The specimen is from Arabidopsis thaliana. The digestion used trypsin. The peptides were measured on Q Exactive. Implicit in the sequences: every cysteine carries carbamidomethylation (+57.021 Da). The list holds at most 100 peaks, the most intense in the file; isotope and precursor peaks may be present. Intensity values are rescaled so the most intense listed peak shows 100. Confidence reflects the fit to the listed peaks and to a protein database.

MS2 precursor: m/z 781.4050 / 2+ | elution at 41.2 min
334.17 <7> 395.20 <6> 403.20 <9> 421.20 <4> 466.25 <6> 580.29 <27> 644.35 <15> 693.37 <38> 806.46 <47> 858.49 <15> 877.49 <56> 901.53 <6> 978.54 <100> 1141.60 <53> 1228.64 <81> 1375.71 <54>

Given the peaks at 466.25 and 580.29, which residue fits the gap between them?
For a gap of 114.04, the match is asparagine (N), with residue mass 114.04.

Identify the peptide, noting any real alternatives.
SVFSYTALINAYGR
Probability: 99%

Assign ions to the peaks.
395.20 = y3, 403.20 = b4-H2O, 466.25 = y4, 580.29 = y5, 693.37 = y6, 806.46 = y7, 877.49 = y8, 978.54 = y9, 1141.60 = y10, 1228.64 = y11, 1375.71 = y12

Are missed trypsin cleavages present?
None present.

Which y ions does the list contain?
y3, y4, y5, y6, y7, y8, y9, y10, y11 and y12.

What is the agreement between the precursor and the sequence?
The error is +1.2 ppm relative to the theoretical m/z of 781.4041.